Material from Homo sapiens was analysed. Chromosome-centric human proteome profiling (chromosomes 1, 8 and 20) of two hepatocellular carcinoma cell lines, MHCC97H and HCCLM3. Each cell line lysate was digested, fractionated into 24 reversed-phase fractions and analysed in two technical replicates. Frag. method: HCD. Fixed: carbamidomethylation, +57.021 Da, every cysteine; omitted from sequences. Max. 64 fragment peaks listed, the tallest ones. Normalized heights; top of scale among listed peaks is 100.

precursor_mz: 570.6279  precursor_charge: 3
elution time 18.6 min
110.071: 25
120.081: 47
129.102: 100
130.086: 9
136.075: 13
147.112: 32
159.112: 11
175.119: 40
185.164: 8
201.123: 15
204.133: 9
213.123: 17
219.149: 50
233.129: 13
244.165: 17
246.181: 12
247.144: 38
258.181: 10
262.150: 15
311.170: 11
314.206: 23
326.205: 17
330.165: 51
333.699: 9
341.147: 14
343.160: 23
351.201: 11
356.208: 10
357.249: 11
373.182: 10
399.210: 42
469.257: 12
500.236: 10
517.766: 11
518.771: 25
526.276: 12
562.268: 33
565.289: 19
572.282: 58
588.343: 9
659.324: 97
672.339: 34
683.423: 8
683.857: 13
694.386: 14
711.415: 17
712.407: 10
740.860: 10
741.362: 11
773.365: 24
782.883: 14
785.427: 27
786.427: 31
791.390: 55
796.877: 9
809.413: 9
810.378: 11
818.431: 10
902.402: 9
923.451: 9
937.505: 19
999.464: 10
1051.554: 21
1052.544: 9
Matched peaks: 175.119 y1+ +R; 262.150 y2+ +S; 399.210 y3+ +H; 562.268 y4+ +Y; 659.324 y5+ +P; 330.165 y5++; 773.365 y6+ +N; 902.402 y7+ +E; 999.464 y8+ +P; 500.236 y8++; 740.860 y12++; 791.390 y13++ +T; 711.415 b6+; 356.208 b6++; 937.505 b8+ +PE; 469.257 b8++; 1051.554 b9+ +N; 526.276 b9++; 782.883 y13-NH3++; 213.123 b2-NH3+; 694.386 b6-NH3+; 517.766 b9-NH3++; 341.147 int. PEN; 373.182 int. TDR; 110.071 imm H; 136.075 imm Y; 741.362 y12++ iso1
Best hit: KTDRPLPENPYHSR
ID confidence: 0.99
Modified residues: none | Elemental formula: C74H116N24O23 | Explained intensity: 45% | Neutral mass: 1708.862 Da | Order taken from the database: D3-L6